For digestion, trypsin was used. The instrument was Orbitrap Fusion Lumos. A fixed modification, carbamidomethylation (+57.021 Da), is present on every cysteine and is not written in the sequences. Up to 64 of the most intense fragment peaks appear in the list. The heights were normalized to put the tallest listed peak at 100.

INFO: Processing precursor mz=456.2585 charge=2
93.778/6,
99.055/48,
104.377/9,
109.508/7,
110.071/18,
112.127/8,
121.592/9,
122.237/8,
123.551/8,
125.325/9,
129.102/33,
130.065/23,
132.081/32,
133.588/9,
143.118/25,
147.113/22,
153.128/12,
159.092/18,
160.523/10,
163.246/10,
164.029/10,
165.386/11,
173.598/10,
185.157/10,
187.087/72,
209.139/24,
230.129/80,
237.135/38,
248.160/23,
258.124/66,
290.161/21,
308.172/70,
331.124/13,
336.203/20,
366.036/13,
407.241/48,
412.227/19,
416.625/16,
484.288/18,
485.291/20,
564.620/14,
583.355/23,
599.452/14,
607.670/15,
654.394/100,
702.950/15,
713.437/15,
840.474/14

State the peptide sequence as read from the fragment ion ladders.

In neutral form, the 2+ precursor at m/z 456.2585 has a mass of 910.502 Da.

Reading from the C-terminal end, the y series starts at water plus a proton (19.018):
y1 147.113: +128.095 = K
y2 248.160: +101.047 = T
y4 484.288: +236.128 = possibly H + V
y5 583.355: +99.067 = V
y6 654.394: +71.039 = A
y7 840.474: +186.080 = W
From the final y ion to the full peptide (MH+): 71.04 = A

The steps fix AWAV(236.128 Da)TK, where a mass stands for residues that they leave open.

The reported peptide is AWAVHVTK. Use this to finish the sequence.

- HV: calculated 236.127, observed 236.128
Calculated mass 910.502 Da; observed 910.502 Da.

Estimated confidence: confident
Fragment ions: 110.071 [Imm-H] | 129.102 [y1-H2O] | 147.113 [y1] | 159.092 [Imm-W] | 230.129 [a2] | 248.160 [y2] | 258.124 [b2] | 308.172 [int. AVH] | 336.203 [int. VHV] | 407.241 [int. AVHV] | 412.227 [y7-NH3++] | 484.288 [y4] | 583.355 [y5] | 654.394 [y6] | 840.474 [y7]